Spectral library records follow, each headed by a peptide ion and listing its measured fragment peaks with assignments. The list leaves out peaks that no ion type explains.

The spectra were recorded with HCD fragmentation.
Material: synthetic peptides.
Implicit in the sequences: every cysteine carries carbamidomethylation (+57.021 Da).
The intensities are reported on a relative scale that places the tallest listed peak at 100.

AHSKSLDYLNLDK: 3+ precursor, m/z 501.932
209.104 100.0 = b2
129.102 80.0 = y1-H2O
136.076 70.4 = Y immonium
262.140 64.2 = y2
489.267 63.3 = y4
602.352 46.6 = y5
228.134 45.9 = internal-LN
147.113 40.3 = y1
130.086 34.1 = y1-NH3
181.109 33.8 = a2
375.224 33.7 = y3
110.071 33.0 = H immonium
765.414 25.0 = y6
251.103 24.1 = internal-DY-CO
472.241 22.6 = y4-NH3
200.139 19.9 = internal-LN-CO
216.134 19.7 = internal-SK
296.135 19.2 = b3
880.442 18.6 = y7
249.160 16.9 = internal-YL-CO
391.198 16.3 = internal-YLN
279.097 15.7 = internal-DY
739.372 13.2 = b7
392.182 12.6 = internal-LDY
173.129 12.2 = internal-SL-CO
201.123 11.9 = internal-SL
277.155 11.7 = internal-YL
1080.555 11.6 = y9
244.130 11.5 = y2-H2O
343.161 11.1 = internal-NLD
225.098 10.9 = internal-HS
511.261 9.9 = b5
902.435 9.4 = b8
370.191 9.3 = b7^2+
624.346 8.5 = b6
183.113 8.4 = internal-SL-H2O
451.722 8.1 = b8^2+
316.150 7.7 = internal-SLD
303.166 7.6 = internal-SKS
721.363 7.6 = b7-H2O
229.116 7.5 = internal-LD
278.125 7.4 = b3-H2O
456.246 7.1 = internal-LNLD
506.226 6.8 = internal-DYLN
198.123 6.4 = internal-SK-H2O
424.231 6.1 = b4
606.338 5.9 = b6-H2O
357.213 5.9 = y3-H2O
444.247 5.4 = internal-KSLD
247.129 5.2 = b5-H2O^2+
245.111 5.1 = y2-NH3
361.185 5.0 = b7-H2O^2+
478.251 4.8 = y12^3+
285.158 4.5 = internal-SKS-H2O
493.252 4.4 = b5-H2O
884.426 4.3 = b8-H2O
993.524 4.0 = y8
Reliability: confident, 99%